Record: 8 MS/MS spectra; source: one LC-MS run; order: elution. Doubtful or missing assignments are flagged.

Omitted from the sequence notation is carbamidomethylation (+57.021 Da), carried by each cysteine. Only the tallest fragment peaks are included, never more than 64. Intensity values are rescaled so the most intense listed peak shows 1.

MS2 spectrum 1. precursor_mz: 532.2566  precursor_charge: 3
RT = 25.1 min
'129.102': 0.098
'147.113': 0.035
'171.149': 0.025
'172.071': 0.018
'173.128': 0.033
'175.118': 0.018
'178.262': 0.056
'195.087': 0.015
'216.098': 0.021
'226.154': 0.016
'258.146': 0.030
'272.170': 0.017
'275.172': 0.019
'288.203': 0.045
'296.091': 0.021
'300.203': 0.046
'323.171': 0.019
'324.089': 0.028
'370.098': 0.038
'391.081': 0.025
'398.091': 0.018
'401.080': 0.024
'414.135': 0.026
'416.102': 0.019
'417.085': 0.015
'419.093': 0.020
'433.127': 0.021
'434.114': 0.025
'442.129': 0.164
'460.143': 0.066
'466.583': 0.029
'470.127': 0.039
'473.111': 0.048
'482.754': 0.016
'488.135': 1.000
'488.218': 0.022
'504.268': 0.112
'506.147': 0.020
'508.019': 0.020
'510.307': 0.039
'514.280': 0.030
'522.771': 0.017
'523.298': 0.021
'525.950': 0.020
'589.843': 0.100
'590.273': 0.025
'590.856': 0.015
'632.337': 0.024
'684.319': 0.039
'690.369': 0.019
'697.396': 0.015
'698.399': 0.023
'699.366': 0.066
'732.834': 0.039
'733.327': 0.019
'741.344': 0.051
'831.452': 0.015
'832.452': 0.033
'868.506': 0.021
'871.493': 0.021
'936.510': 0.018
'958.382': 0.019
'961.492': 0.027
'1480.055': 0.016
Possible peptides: {"INGMSMETVNKDQK": 0.90}
Molecular formula: C64H111N19O24S2
Precursor mass error: -0.7 ppm
Precursor neutral mass: 1593.748 Da
Fragment ions:
'129.102': 0.098 y1-H2O+
'147.113': 0.035 y1+
'171.149': 0.025 ?
'172.071': 0.018 ?
'173.128': 0.033 ?
'175.118': 0.018 ?
'178.262': 0.056 ?
'195.087': 0.015 ?
'216.098': 0.021 ?
'226.154': 0.016 ?
'258.146': 0.030 y2-NH3+
'272.170': 0.017 ?
'275.172': 0.019 y2+
'288.203': 0.045 ?
'296.091': 0.021 ?
'300.203': 0.046 ?
'323.171': 0.019 ?
'324.089': 0.028 ?
'370.098': 0.038 ?
'391.081': 0.025 ?
'398.091': 0.018 ?
'401.080': 0.024 ?
'414.135': 0.026 ?
'416.102': 0.019 ?
'417.085': 0.015 ?
'419.093': 0.020 ?
'433.127': 0.021 ?
'434.114': 0.025 ?
'442.129': 0.164 ?
'460.143': 0.066 ?
'466.583': 0.029 ?
'470.127': 0.039 ?
'473.111': 0.048 ?
'482.754': 0.016 ?
'488.135': 1.000 ?
'488.218': 0.022 ?
'504.268': 0.112 ?
'506.147': 0.020 ?
'508.019': 0.020 ?
'510.307': 0.039 ?
'514.280': 0.030 ?
'522.771': 0.017 ?
'523.298': 0.021 ?
'525.950': 0.020 ?
'589.843': 0.100 ?
'590.273': 0.025 ?
'590.856': 0.015 ?
'632.337': 0.024 y5+
'684.319': 0.039 y12++
'690.369': 0.019 ?
'697.396': 0.015 ?
'698.399': 0.023 ?
'699.366': 0.066 ?
'732.834': 0.039 ?
'733.327': 0.019 ?
'741.344': 0.051 y13++
'831.452': 0.015 ?
'832.452': 0.033 y7+
'868.506': 0.021 ?
'871.493': 0.021 ?
'936.510': 0.018 ?
'958.382': 0.019 ?
'961.492': 0.027 y8+
'1480.055': 0.016 ?

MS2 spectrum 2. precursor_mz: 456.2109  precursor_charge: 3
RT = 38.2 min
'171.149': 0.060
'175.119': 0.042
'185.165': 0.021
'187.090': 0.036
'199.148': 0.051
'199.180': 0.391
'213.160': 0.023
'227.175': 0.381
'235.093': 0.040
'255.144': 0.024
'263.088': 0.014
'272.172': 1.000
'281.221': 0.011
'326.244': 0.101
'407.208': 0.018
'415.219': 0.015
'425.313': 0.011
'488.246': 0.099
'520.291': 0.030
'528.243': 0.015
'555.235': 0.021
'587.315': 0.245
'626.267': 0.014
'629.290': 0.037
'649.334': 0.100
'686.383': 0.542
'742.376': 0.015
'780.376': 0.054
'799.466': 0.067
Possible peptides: unidentified
Precursor neutral mass: 1365.611 Da
Seems to contain ions of: LLVVTDPR, charge 2, m/z 456.78; its peaks: 175.119 y1+, 227.175 b2+, 272.172 y2+, 326.244 b3+, 425.313 b4+, 488.246 y4+, 587.315 y5+, 686.383 y6+, 799.466 y7+

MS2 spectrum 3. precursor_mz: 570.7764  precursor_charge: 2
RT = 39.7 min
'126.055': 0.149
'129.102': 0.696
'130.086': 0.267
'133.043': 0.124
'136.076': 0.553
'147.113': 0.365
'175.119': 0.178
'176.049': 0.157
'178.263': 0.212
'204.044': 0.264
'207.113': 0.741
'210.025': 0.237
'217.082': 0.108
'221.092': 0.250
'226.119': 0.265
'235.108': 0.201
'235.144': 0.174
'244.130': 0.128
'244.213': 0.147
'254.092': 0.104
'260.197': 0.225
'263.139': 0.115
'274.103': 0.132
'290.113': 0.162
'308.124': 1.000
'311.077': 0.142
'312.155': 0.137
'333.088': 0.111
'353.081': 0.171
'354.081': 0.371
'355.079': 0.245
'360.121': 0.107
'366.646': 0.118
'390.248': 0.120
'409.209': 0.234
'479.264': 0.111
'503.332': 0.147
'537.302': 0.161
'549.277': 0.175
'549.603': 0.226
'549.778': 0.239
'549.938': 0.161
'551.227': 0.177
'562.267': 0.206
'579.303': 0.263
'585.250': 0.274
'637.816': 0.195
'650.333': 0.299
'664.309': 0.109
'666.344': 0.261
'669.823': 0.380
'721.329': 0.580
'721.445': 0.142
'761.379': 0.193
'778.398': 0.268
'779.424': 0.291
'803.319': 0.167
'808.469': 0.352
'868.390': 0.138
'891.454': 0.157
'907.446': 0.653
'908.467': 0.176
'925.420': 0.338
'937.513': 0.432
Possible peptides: no confident match
Precursor neutral mass: 1139.538 Da
Seems to contain ions of: TDGFGIDTCR, charge 2, m/z 571.25; its peaks: 175.119 y1+, 217.082 b2+, 274.103 b3+, 551.227 y4+, 664.309 y5+, 721.329 y6+, 925.420 y8+

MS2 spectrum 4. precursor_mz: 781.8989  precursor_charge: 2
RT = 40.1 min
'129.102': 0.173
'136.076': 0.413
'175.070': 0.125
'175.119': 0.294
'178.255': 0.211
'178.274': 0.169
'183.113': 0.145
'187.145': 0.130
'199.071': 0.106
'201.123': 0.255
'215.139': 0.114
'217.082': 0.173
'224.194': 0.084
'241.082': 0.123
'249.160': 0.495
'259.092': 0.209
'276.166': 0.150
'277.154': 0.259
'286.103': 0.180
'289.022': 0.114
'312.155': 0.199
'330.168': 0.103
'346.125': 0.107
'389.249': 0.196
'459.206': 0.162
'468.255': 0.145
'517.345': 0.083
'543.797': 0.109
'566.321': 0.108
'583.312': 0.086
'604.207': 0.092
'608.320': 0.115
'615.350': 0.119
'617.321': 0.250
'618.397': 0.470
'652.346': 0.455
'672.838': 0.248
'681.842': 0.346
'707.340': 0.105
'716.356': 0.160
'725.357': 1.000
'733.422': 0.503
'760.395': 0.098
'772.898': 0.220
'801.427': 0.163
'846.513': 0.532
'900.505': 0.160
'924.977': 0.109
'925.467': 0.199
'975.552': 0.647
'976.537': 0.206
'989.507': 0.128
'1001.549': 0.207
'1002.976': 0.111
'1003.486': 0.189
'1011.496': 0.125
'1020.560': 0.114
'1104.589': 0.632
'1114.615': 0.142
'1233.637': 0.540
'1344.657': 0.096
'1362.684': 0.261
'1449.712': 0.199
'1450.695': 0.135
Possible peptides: {"ISEEEELDTKLTR": 0.99}
Molecular formula: C65H111N17O27
Precursor mass error: -0.2 ppm
Precursor neutral mass: 1561.783 Da
Fragment ions:
'129.102': 0.173 ?
'136.076': 0.413 ?
'175.070': 0.125 ?
'175.119': 0.294 y1+
'178.255': 0.211 ?
'178.274': 0.169 ?
'183.113': 0.145 b2-H2O+
'187.145': 0.130 internal LT-CO
'199.071': 0.106 internal SE-H2O
'201.123': 0.255 b2+
'215.139': 0.114 internal LT
'217.082': 0.173 internal SE
'224.194': 0.084 ?
'241.082': 0.123 internal EE-H2O
'249.160': 0.495 ?
'259.092': 0.209 internal EE
'276.166': 0.150 y2+
'277.154': 0.259 ?
'286.103': 0.180 ?
'289.022': 0.114 ?
'312.155': 0.199 b3-H2O+
'330.168': 0.103 b3+
'346.125': 0.107 internal SEE
'389.249': 0.196 y3+
'459.206': 0.162 b4+
'468.255': 0.145 ?
'517.345': 0.083 y4+
'543.797': 0.109 y9-H2O++
'566.321': 0.108 ?
'583.312': 0.086 ?
'604.207': 0.092 ?
'608.320': 0.115 y10-H2O++
'615.350': 0.119 ?
'617.321': 0.250 y10++
'618.397': 0.470 y5+
'652.346': 0.455 ?
'672.838': 0.248 y11-H2O++
'681.842': 0.346 y11++
'707.340': 0.105 ?
'716.356': 0.160 y12-H2O++
'725.357': 1.000 y12++
'733.422': 0.503 y6+
'760.395': 0.098 ?
'772.898': 0.220 precursor-H2O++
'801.427': 0.163 ?
'846.513': 0.532 y7+
'900.505': 0.160 ?
'924.977': 0.109 ?
'925.467': 0.199 ?
'975.552': 0.647 y8+
'976.537': 0.206 ?
'989.507': 0.128 ?
'1001.549': 0.207 ?
'1002.976': 0.111 ?
'1003.486': 0.189 ?
'1011.496': 0.125 ?
'1020.560': 0.114 ?
'1104.589': 0.632 y9+
'1114.615': 0.142 ?
'1233.637': 0.540 y10+
'1344.657': 0.096 y11-H2O+
'1362.684': 0.261 y11+
'1449.712': 0.199 y12+
'1450.695': 0.135 ?

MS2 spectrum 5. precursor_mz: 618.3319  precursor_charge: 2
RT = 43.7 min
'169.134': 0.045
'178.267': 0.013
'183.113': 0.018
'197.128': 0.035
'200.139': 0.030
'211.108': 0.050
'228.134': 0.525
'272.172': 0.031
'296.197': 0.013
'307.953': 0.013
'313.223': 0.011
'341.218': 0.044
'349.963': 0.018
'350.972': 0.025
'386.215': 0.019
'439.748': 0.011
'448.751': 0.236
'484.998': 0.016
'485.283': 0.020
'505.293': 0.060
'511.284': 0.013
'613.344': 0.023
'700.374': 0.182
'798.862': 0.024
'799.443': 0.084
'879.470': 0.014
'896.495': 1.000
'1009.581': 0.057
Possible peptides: not identified
Precursor neutral mass: 1234.649 Da
Seems to contain ions of: LNIPVSQVNPR, charge 2, m/z 618.86; its peaks: 228.134 b2+, 272.172 y2+, 341.218 b3+, 386.215 y3+, 485.283 y4+, 613.344 y5+, 700.374 y6+, 799.443 y7+, 896.495 y8+, 1009.581 y9+

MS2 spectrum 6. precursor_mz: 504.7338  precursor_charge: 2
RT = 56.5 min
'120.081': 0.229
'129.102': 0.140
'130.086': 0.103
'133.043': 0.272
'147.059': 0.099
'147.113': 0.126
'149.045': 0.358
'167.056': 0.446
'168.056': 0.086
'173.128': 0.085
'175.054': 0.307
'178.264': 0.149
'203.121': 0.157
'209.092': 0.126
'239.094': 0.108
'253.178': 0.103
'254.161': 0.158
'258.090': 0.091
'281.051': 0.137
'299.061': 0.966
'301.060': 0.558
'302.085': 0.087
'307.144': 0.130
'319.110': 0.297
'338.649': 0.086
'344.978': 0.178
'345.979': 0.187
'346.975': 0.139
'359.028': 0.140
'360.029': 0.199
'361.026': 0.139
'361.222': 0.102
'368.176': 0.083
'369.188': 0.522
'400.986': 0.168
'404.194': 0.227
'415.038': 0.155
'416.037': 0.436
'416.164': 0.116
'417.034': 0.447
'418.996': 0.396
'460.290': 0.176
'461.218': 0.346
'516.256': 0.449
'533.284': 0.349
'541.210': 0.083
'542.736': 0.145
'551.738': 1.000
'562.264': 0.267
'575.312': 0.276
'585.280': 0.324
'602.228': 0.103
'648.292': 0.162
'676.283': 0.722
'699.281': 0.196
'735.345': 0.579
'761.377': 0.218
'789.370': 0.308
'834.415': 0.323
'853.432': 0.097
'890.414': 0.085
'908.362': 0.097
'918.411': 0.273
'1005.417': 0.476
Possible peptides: no peptide assigned
Precursor neutral mass: 1007.453 Da

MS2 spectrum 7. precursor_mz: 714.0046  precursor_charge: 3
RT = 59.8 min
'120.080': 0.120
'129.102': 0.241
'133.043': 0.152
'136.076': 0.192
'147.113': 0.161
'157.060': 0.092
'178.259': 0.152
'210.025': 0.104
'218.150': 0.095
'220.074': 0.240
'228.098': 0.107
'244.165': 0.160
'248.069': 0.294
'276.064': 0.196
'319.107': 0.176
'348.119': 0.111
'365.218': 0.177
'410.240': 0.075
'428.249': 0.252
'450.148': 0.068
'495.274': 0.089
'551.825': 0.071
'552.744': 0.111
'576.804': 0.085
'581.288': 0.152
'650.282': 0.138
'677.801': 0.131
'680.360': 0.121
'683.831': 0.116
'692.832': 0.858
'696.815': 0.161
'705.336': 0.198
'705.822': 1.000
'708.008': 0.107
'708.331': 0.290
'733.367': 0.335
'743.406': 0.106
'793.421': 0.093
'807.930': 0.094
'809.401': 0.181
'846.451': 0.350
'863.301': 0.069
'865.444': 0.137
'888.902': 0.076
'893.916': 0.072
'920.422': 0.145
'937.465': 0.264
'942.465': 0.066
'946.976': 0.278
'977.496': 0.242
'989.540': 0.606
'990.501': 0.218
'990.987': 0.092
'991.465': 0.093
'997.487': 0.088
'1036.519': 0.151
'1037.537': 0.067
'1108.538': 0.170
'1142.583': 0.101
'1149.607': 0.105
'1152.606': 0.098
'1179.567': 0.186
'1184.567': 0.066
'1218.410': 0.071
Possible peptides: {"CSYDEHAKLVQEVTDFAK": 0.99}
Molecular formula: C93H142N24O32S
Precursor mass error: -1.1 ppm
Precursor neutral mass: 2138.992 Da
Fragment ions:
'120.080': 0.120 Imm-F
'129.102': 0.241 y1-H2O+
'133.043': 0.152 a1+
'136.076': 0.192 Imm-Y
'147.113': 0.161 y1+
'157.060': 0.092 ?
'178.259': 0.152 ?
'210.025': 0.104 ?
'218.150': 0.095 y2+
'220.074': 0.240 a2+
'228.098': 0.107 ?
'244.165': 0.160 ?
'248.069': 0.294 b2+
'276.064': 0.196 ?
'319.107': 0.176 ?
'348.119': 0.111 ?
'365.218': 0.177 y3+
'410.240': 0.075 ?
'428.249': 0.252 ?
'450.148': 0.068 ?
'495.274': 0.089 ?
'551.825': 0.071 ?
'552.744': 0.111 b9++
'576.804': 0.085 ?
'581.288': 0.152 y5+
'650.282': 0.138 ?
'677.801': 0.131 ?
'680.360': 0.121 y6+
'683.831': 0.116 ?
'692.832': 0.858 ?
'696.815': 0.161 ?
'705.336': 0.198 ?
'705.822': 1.000 ?
'708.008': 0.107 precursor-H2O+++
'708.331': 0.290 precursor-NH3+++
'733.367': 0.335 ?
'743.406': 0.106 y13++
'793.421': 0.093 ?
'807.930': 0.094 y14++
'809.401': 0.181 y7+
'846.451': 0.350 ?
'863.301': 0.069 b7+
'865.444': 0.137 y15++
'888.902': 0.076 ?
'893.916': 0.072 ?
'920.422': 0.145 y8-NH3+
'937.465': 0.264 y8+
'942.465': 0.066 ?
'946.976': 0.278 y16++
'977.496': 0.242 ?
'989.540': 0.606 ?
'990.501': 0.218 y17++
'990.987': 0.092 ?
'991.465': 0.093 ?
'997.487': 0.088 ?
'1036.519': 0.151 y9+
'1037.537': 0.067 ?
'1108.538': 0.170 ?
'1142.583': 0.101 ?
'1149.607': 0.105 y10+
'1152.606': 0.098 ?
'1179.567': 0.186 ?
'1184.567': 0.066 ?
'1218.410': 0.071 ?

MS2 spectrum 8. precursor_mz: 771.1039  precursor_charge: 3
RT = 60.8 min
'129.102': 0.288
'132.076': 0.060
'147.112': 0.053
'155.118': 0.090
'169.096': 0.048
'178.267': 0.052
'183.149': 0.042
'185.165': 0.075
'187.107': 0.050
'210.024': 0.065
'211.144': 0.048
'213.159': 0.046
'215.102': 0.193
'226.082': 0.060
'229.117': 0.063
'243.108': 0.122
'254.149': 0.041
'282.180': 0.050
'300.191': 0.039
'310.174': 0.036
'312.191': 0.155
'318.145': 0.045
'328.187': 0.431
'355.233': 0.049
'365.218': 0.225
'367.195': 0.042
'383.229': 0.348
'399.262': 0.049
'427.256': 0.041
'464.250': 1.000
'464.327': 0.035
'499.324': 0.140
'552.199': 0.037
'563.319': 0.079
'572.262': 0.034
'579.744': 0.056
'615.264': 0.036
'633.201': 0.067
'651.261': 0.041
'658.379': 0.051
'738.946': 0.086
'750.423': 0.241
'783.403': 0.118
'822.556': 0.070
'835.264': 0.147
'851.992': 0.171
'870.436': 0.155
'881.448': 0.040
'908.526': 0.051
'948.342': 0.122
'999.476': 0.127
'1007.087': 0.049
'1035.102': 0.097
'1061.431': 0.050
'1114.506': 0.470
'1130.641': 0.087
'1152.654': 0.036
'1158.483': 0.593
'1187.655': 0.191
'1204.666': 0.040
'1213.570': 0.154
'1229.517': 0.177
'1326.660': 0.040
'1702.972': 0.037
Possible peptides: {"NQGPVIPEPVKSQDPIIPALAK": 0.90}
Molecular formula: C105H175N27O31
Precursor mass error: -2.1 ppm
Precursor neutral mass: 2310.290 Da
Fragment ions:
'129.102': 0.288 y1-H2O+
'132.076': 0.060 ?
'147.112': 0.053 y1+
'155.118': 0.090 ?
'169.096': 0.048 ?
'178.267': 0.052 ?
'183.149': 0.042 ?
'185.165': 0.075 ?
'187.107': 0.050 ?
'210.024': 0.065 ?
'211.144': 0.048 ?
'213.159': 0.046 ?
'215.102': 0.193 ?
'226.082': 0.060 b2-NH3+
'229.117': 0.063 ?
'243.108': 0.122 b2+
'254.149': 0.041 ?
'282.180': 0.050 ?
'300.191': 0.039 ?
'310.174': 0.036 ?
'312.191': 0.155 ?
'318.145': 0.045 ?
'328.187': 0.431 ?
'355.233': 0.049 ?
'365.218': 0.225 ?
'367.195': 0.042 ?
'383.229': 0.348 ?
'399.262': 0.049 ?
'427.256': 0.041 ?
'464.250': 1.000 ?
'464.327': 0.035 ?
'499.324': 0.140 y5+
'552.199': 0.037 ?
'563.319': 0.079 ?
'572.262': 0.034 ?
'579.744': 0.056 ?
'615.264': 0.036 ?
'633.201': 0.067 ?
'651.261': 0.041 ?
'658.379': 0.051 ?
'738.946': 0.086 y14++
'750.423': 0.241 ?
'783.403': 0.118 ?
'822.556': 0.070 y8+
'835.264': 0.147 ?
'851.992': 0.171 y16++
'870.436': 0.155 ?
'881.448': 0.040 ?
'908.526': 0.051 y17++
'948.342': 0.122 ?
'999.476': 0.127 ?
'1007.087': 0.049 ?
'1035.102': 0.097 y20++
'1061.431': 0.050 ?
'1114.506': 0.470 ?
'1130.641': 0.087 ?
'1152.654': 0.036 y11+
'1158.483': 0.593 ?
'1187.655': 0.191 ?
'1204.666': 0.040 ?
'1213.570': 0.154 ?
'1229.517': 0.177 ?
'1326.660': 0.040 ?
'1702.972': 0.037 y16+

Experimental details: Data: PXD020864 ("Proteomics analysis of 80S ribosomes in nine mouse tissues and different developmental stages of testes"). The sample under study is from Mus musculus. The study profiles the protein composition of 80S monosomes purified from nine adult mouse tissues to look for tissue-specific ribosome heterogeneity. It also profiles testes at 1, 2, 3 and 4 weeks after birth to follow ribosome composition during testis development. The sample: material: brain; time: adult; extract: 80S ribosome (monosome) proteins. Proteins were subjected to digestion with trypsin. Which instrument and fragmentation? Orbitrap Fusion Lumos and HCD.